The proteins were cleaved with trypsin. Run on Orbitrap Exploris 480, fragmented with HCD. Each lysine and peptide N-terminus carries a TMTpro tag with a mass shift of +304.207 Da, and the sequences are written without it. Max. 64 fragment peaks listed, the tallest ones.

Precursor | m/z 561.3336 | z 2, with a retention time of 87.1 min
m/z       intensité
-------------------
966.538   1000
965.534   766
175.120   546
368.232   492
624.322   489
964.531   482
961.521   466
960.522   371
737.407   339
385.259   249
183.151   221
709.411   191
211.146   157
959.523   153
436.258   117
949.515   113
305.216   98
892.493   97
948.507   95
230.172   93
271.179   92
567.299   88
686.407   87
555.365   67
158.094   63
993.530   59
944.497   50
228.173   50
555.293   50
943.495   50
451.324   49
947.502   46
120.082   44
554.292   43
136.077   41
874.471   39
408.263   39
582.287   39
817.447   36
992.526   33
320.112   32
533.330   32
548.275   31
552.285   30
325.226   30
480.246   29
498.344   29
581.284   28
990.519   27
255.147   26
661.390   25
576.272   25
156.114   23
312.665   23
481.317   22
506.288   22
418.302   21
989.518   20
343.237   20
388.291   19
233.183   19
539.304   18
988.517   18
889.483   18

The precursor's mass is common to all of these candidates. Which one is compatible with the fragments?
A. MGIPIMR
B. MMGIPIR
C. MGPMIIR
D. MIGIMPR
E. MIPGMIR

Answer: B (MMGIPIR).

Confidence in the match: confident
Peak identities:
175.120  y1+
385.259  y3+
498.344  y4+
555.365  y5+
686.407  y6+
436.258  b1+
567.299  b2+
624.322  b3+
737.407  b4+
158.094  y1-NH3+
271.179  y2-NH3+
368.232  y3-NH3+
481.317  y4-NH3+
408.263  a1+
539.304  a2+
709.411  a4+
305.216  cleaved tag